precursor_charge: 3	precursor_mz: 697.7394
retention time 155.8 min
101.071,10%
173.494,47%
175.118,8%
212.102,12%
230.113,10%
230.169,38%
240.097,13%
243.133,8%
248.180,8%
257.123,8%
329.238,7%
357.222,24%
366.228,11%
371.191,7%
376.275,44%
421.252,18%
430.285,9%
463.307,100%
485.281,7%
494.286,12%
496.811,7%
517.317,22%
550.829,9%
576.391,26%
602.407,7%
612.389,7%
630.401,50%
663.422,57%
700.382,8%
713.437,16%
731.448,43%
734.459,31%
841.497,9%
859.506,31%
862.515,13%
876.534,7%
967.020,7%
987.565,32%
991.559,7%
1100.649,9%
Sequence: (+229.16)-VTSLTQQLEQASISK(+229.16) (confidence 99%)
Formula: C85[13C]8H161N21[15N]2O30
Matched intensity: 77%
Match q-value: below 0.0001
Interpreted peaks:
y2 463.307
y4 663.422
b4 630.401
y1 376.275
b5 731.448
intact tag 230.169
b7 987.565
y5 734.459
b6 859.506
y3 576.391
b3 517.317
b5-H2O 713.437
y6 862.515
internal TQ-H2O 212.102
imm. Q 101.071
internal TQ 230.113
b8 1100.649
b6-H2O 841.497
b2 430.285
internal QQ 257.123
internal LE 243.133
internal QLE 371.191
y7 991.559
b1 329.238
a4 602.407
b4-H2O 612.389

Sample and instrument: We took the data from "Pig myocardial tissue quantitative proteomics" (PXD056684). The sample was prepared from Sus scrofa domesticus. Sample details: strain: Large White; material: myocardial tissue. The peptides come from proteins digested with trypsin. Data were collected with HCD fragmentation on Orbitrap Fusion.